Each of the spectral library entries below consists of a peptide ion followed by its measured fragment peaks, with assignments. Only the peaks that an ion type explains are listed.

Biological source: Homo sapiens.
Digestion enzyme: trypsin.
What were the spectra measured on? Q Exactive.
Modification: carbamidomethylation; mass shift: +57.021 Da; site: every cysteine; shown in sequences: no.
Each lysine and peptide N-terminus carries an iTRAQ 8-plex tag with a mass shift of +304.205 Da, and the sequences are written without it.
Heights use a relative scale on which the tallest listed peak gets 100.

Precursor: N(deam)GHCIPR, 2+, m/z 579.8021
110.072/98% [immonium H], 112.087/13% [immonium R-NH3], 133.043/14% [immonium C(cam)], 158.093/11% [y1-NH3], 175.119/45% [y1]
255.145/34% [y2-NH3], 272.172/41% [y2], 420.237/89% [b1], 545.285/10% [y4], 614.314/11% [b3]
739.367/100% [y6]
Probability: 0.95

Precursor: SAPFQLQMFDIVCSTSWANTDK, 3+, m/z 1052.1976
101.071/17% [immonium Q], 104.053/23% [immonium M], 133.043/8% [immonium C(cam)], 159.091/45% [immonium W], 242.149/33% [internal QL]
260.107/13% [internal QM], 263.102/23% [internal FD], 305.210/36% [tag ion], 373.188/43% [internal LQM], 392.242/39% [b1]
394.143/34% [internal MFD], 445.268/26% [b2-H2O], 451.315/100% [y1], 463.278/92% [b2], 566.339/18% [y2]
667.387/18% [y3], 707.399/24% [b4], 781.432/34% [y4], 834.452/15% [y5-H2O], 835.456/86% [b5]
852.470/54% [y5], 948.538/47% [b6], 1038.544/23% [y6], 1076.602/57% [b7], 1125.577/8% [y7]
1207.630/16% [b8], 1469.740/12% [b10]
Probability: 0.99

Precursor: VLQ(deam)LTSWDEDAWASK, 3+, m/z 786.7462
102.055/8% [immonium E], 159.092/100% [immonium W], 305.209/17% [tag ion], 404.278/28% [b1], 451.315/68% [y1]
517.363/13% [b2], 538.347/33% [y2], 609.384/30% [y3], 646.405/22% [b3], 759.484/17% [b4]
795.462/10% [y4], 860.529/11% [b5], 929.557/9% [b6-H2O]
Probability: 0.99

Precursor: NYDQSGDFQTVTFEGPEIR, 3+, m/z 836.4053
101.071/20% [immonium Q], 136.076/23% [immonium Y], 155.082/11% [internal GP], 158.093/11% [y1-NH3], 173.129/18% [internal TV-CO]
175.119/55% [y1], 201.124/11% [internal TV], 227.102/14% [internal PE], 260.088/11% [internal SGD], 276.134/13% [internal FQ]
284.125/13% [internal EGP], 288.203/56% [y2], 419.251/43% [b1], 514.300/17% [y4], 571.320/100% [y5]
582.316/24% [b2], 697.343/49% [b3], 700.363/38% [y6], 825.401/26% [b4], 847.431/33% [y7]
948.479/71% [y8], 1047.547/19% [y9], 1084.483/57% [b7], 1148.599/19% [y10], 1231.546/14% [b8]
Probability: 0.99

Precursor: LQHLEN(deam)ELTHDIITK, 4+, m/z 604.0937
101.071/5% [immonium Q], 110.072/100% [immonium H], 251.151/5% [internal HL], 253.094/13% [internal HD], 305.210/13% [tag ion]
342.210/16% [b3(2+)], 354.141/6% [internal THD], 398.751/6% [b4(2+)], 418.294/20% [b1], 451.315/29% [y1]
463.276/10% [b5(2+)], 507.296/17% [y6-NH3(2+)], 520.787/11% [b6(2+)], 545.947/21% [b11(3+)], 546.354/27% [b2]
552.364/21% [y2], 585.308/18% [b7(2+)], 665.447/11% [y3], 683.410/8% [b3], 683.868/5% [b9-NH3(2+)]
Probability: 0.98

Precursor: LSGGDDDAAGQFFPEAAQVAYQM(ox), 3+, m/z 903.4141
101.071/34% [immonium Q], 136.076/74% [immonium Y], 166.053/37% [y1], 200.103/19% [internal AAG], 257.124/23% [internal AGQ]
271.141/10% [internal AAQ], 276.102/56% [y2-H2O], 277.085/62% [y2-NH3], 294.112/33% [y2], 298.140/54% [internal PEA]
299.172/11% [internal AQV], 305.209/11% [tag ion], 369.175/32% [internal PEAA], 418.293/100% [b1], 457.174/11% [y3]
497.235/37% [internal PEAAQ], 505.324/23% [b2], 596.303/25% [internal PEAAQV], 734.391/26% [b5], 849.424/20% [b6]
964.449/74% [b7], 1035.486/54% [b8], 1106.513/26% [b9], 1163.536/22% [b10], 1291.598/21% [b11]
Probability: 0.99